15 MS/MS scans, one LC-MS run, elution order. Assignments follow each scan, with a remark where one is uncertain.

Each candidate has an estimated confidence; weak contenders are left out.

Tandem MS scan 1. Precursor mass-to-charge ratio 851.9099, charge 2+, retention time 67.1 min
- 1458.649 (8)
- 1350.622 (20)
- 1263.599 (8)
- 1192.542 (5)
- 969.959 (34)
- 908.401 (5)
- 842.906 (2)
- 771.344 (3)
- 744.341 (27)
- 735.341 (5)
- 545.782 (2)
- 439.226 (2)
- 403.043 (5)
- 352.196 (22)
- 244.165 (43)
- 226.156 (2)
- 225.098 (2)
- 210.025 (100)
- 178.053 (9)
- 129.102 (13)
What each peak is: 129.10 = y1-H2O; 225.10 = internal-HS; 226.16 = y2-H2O; 244.17 = y2; 352.20 = b3; 439.23 = b4; 735.34 = y13-H2O++; 744.34 = y13++; 771.34 = y6; 908.40 = y7; 1192.54 = y10; 1263.60 = y11; 1350.62 = y12; 1458.65 = b13
Plausible peptides:
1) TLHSAGQVHGC[Carbamidomethyl]FYPK as its M+1 isotope	0.99

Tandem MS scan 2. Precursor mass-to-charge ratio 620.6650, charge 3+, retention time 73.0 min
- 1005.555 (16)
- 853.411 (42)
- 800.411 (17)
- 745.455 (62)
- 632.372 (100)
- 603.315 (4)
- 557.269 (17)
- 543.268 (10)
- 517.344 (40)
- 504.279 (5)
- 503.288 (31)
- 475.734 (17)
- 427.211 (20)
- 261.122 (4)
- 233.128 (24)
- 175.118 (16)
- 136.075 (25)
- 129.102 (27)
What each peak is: 175.12 = y1; 504.28 = y4; 800.41 = y14++
Plausible peptides:
1) FLMHVKIGFPDATVER	0.35

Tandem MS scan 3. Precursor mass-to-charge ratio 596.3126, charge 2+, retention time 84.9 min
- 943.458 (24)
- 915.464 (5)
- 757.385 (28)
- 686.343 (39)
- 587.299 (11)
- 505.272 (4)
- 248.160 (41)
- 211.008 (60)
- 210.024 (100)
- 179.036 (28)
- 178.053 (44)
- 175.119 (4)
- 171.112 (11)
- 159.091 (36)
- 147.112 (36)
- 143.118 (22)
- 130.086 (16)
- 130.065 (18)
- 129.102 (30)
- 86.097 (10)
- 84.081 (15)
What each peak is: 84.08 = imm(K-NH3); 86.10 = imm(L/I); 129.10 = y1-H2O; 130.09 = y1-NH3; 147.11 = y1; 159.09 = imm(W); 248.16 = y2; 505.27 = y4; 587.30 = precursor-NH3++; 686.34 = b6; 757.39 = b7; 915.46 = a8; 943.46 = b8
Plausible peptides:
1) RTAELDAWTK as its M+1 isotope	0.90

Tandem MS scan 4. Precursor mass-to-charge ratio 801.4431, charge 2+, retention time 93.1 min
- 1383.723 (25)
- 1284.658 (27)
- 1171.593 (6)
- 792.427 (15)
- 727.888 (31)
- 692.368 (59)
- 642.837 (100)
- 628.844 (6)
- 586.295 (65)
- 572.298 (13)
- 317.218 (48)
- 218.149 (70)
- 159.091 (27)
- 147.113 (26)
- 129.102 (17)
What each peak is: 129.10 = y1-H2O; 147.11 = y1; 159.09 = imm(W); 218.15 = y2; 317.22 = y3; 586.30 = b11++; 642.84 = b12++; 692.37 = b13++; 727.89 = b14++; 792.43 = precursor-NH3++; 1171.59 = b11; 1284.66 = b12; 1383.72 = b13
Plausible peptides:
1) KLRDEAGGSAWLVAK as its M+1 isotope	0.90

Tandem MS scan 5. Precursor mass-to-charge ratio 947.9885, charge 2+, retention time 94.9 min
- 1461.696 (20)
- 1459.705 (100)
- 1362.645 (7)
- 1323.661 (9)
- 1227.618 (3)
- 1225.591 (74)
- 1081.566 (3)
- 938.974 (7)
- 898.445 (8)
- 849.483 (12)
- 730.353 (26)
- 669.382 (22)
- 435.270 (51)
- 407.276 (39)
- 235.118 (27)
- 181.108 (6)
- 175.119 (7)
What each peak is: 175.12 = y1; 235.12 = internal-HP; 407.28 = a4; 435.27 = b4; 669.38 = b6; 730.35 = y12++; 938.97 = precursor-NH3++; 1225.59 = y10; 1362.65 = y11; 1459.71 = y12
Plausible peptides:
1) ILAHPHPFNYSTINNR as its M+1 isotope	0.90

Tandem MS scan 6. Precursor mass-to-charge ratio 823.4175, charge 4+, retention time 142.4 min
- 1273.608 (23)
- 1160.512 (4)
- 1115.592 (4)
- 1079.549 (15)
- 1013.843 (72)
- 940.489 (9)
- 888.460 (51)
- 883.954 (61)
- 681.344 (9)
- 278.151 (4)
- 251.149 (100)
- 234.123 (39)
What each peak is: 251.15 = b2; 883.95 = y16++; 888.46 = y8; 940.49 = y17++; 1013.84 = y28+++; 1079.55 = y19++; 1115.59 = y10
Plausible peptides:
1) IHPGDAADKNLYDLPPEEAKNIPQVC[Carbamidomethyl]GSLK as its M+1 isotope	0.60

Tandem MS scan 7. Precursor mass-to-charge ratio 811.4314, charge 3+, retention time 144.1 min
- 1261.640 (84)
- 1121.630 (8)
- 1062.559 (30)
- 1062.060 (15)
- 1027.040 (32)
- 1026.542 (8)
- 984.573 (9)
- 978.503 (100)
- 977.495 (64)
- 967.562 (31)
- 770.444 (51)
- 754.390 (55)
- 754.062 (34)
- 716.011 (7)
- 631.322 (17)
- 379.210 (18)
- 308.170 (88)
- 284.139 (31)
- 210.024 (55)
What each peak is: 308.17 = b3; 379.21 = b4; 754.06 = y22+++; 754.39 = y22+++ isotope; 770.44 = y7; 984.57 = y9; 1026.54 = y20++; 1027.04 = y20++ isotope; 1062.06 = y21++; 1062.56 = y21++ isotope; 1121.63 = y10
Plausible peptides:
1) VAHAGGPLGAYSEVHTLPEANLVK as its M+2 isotope	0.60

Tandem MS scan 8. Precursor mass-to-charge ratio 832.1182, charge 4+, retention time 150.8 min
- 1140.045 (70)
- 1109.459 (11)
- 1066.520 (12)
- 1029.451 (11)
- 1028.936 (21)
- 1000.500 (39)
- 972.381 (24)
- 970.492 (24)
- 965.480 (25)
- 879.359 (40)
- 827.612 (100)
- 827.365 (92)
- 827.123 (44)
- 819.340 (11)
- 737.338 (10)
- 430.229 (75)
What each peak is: 430.23 = y4; 737.34 = b7; 827.12 = precursor-H2O++++; 827.37 = precursor-NH3++++; 827.61 = precursor-NH3++++ isotope; 879.36 = b15++; 970.49 = y8; 972.38 = b16++; 1028.94 = b17++
Plausible peptides:
1) GAHAREDFEDRDDENWLC[Carbamidomethyl]HTLYYPGEK as its M+2 isotope	0.60

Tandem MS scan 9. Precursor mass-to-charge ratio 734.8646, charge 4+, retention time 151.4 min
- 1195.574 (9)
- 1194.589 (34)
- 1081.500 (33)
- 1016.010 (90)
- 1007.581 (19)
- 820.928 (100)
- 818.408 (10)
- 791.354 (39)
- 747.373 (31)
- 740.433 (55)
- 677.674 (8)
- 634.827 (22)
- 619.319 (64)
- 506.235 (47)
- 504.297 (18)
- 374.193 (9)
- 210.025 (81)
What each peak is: 374.19 = b6++; 506.24 = b4; 619.32 = b5; 677.67 = y17+++; 747.37 = b6; 818.41 = b7; 1016.01 = y17++
Plausible peptides:
1) RYDALQASPLFRPMQYSEDHAQIAK as its M+1 isotope	0.40
2) RYDALQASPLFRPM[Oxidation]QFSEDHAQIAK as its M+1 isotope	0.15

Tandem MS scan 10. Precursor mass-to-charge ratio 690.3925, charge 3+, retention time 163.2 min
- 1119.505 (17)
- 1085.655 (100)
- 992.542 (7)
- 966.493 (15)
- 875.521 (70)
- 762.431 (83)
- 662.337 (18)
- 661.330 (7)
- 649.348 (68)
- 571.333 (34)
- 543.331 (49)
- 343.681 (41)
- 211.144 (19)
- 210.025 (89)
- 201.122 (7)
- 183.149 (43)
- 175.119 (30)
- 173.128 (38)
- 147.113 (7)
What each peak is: 147.11 = y1; 173.13 = internal-SL-CO; 183.15 = internal-PL-CO; 201.12 = internal-SL; 211.14 = internal-PL; 543.33 = y10++; 649.35 = y6; 762.43 = y7; 875.52 = y8; 966.49 = b9-NH3; 1085.66 = y10
Plausible peptides:
1) QKIGDQLAEPLLINTSLSK as its M+1 isotope	0.90

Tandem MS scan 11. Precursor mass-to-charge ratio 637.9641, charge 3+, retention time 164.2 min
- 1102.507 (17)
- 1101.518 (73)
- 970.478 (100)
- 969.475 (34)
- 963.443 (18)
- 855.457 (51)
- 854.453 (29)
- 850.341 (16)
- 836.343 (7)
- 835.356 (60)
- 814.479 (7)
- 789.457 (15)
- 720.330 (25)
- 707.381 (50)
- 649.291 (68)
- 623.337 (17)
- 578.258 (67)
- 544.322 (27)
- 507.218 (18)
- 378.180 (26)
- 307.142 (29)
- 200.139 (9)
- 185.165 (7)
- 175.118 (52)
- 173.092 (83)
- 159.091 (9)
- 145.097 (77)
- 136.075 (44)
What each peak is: 136.08 = imm(Y); 307.14 = y2; 378.18 = y3; 507.22 = y4; 578.26 = y5; 649.29 = y6; 720.33 = y7; 835.36 = y8; 963.44 = b9
Plausible peptides:
1) LGSDYQGELLDAAAEAC[Carbamidomethyl]K as its M+1 isotope	0.90

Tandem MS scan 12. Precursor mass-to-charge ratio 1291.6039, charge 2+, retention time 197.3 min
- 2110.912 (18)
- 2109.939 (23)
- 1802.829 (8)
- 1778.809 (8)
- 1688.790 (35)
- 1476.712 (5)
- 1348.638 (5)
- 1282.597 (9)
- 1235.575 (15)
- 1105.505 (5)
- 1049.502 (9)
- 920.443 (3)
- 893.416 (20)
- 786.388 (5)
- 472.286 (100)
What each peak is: 472.29 = y4; 893.42 = b8; 920.44 = y8; 1049.50 = y9; 1105.51 = b10; 1235.58 = y10; 1282.60 = precursor-NH3++; 1348.64 = y11; 1476.71 = y12; 1688.79 = y14; 1802.83 = y15; 2109.94 = b18
Plausible peptides:
1) YKGLGEMNPDQLWETTMDPTVR as its M+1 isotope	0.90

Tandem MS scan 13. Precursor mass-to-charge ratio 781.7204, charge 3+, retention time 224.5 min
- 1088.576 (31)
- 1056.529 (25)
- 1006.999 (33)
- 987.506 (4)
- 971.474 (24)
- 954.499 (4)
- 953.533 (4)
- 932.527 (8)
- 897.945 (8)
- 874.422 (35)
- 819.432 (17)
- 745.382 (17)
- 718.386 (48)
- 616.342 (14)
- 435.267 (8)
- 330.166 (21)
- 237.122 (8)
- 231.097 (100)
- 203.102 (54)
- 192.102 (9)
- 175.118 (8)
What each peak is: 175.12 = y1; 203.10 = a2; 231.10 = b2; 330.17 = b3; 435.27 = y3; 718.39 = y6; 819.43 = y7; 897.95 = y15++; 932.53 = y8; 971.47 = y16++; 1007.00 = y17++; 1056.53 = y18++
Plausible peptides:
1) TEVAFNSTWMDKLTPADFIR as its M+1 isotope	0.90

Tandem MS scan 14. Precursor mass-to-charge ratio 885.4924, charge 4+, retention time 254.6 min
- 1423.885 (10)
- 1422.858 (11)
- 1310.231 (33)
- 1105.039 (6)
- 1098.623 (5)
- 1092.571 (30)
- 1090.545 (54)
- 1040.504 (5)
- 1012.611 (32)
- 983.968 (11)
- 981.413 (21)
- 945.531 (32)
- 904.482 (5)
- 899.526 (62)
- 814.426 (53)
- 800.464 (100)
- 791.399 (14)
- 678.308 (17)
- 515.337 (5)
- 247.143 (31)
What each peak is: 247.14 = b2; 515.34 = y4; 800.46 = y7; 899.53 = y8; 1012.61 = y9; 1310.23 = y24++; 1422.86 = y13
Plausible peptides:
1) VFTGTLADLPDLVAQHEVHAPTLVIVGEVVQLR as its M+2 isotope	0.90

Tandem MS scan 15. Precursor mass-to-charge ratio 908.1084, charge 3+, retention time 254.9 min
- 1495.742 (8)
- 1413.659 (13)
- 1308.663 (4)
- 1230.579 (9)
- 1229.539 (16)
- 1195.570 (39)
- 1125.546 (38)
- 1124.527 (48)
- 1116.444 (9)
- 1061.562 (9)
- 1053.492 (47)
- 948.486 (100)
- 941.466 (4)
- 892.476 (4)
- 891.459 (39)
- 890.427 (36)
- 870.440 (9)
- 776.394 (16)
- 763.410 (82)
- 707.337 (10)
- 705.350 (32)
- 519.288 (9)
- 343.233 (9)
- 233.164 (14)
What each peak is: 519.29 = y5; 705.35 = y7; 707.34 = b12++; 776.39 = y8; 890.43 = y9; 1053.49 = y10; 1116.44 = b9; 1124.53 = y11; 1195.57 = y12; 1229.54 = b10; 1230.58 = b23++; 1308.66 = y13; 1413.66 = b12
Plausible peptides:
1) LHDMFNGDWLLALAAYNAGEGTVSR as its M+1 isotope	0.90

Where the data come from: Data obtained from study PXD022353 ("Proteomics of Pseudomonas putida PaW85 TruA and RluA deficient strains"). Taxon: Pseudomonas putida KT2440. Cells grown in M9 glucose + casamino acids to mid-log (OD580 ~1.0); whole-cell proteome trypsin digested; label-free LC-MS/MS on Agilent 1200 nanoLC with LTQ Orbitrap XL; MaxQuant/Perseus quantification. Sample conditions: strain: PaW85 (KT2440 isogenic); material: whole cells; genotype: rluA deletion; medium: M9 glucose + casamino acids; time: mid-log phase. Digestion was done with trypsin. Measured on LTQ Orbitrap XL.